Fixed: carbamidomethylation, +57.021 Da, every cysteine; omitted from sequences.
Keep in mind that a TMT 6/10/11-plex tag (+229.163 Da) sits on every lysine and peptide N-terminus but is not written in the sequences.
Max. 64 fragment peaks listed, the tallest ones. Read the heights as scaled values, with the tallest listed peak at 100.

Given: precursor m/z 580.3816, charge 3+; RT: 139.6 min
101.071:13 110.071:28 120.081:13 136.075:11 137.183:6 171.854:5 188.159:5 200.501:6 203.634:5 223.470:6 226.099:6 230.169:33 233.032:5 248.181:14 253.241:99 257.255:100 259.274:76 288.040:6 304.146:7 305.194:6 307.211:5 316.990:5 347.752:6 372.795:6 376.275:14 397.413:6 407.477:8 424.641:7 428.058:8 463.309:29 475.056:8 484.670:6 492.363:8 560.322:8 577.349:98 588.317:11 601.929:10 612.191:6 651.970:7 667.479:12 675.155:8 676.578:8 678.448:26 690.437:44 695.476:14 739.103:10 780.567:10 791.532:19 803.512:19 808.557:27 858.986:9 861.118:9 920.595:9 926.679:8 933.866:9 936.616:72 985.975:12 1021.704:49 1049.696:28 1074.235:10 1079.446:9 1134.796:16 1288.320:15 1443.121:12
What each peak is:
- y1+, 376.275
- y2+, 463.309
- y3+, 577.349
- y4+, 690.437
- y5+, 803.512
- b4+, 695.476
- b5+, 808.557
- b6+, 936.616
- b7+, 1049.696
- y3-NH3+, 560.322
- b4-NH3+, 678.448
- b5-NH3+, 791.532
- a4+, 667.479
- a5+, 780.567
- a7+, 1021.704
- Q immonium, 101.071
- whole tag, 230.169
Best candidate: RPLVLQLINSK, probability 99%
Mods: only the fixed ones
Chemical formula: C74[13C]8H145N19[15N]2O19
Precursor mass error: -0.3 ppm
Backbone bonds with an ion: 7 of 10
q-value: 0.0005
Source protein: dynamin GTPase (MGAL_10B034037, A0A8B6FL00)
Species: Mytilus galloprovincialis
Order not shown by the fragments: R1-V4

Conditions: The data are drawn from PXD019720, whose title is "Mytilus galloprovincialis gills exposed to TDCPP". Origin (species): Mytilus galloprovincialis. Proteolysis was carried out with trypsin. The peptides were measured on LTQ Orbitrap Elite.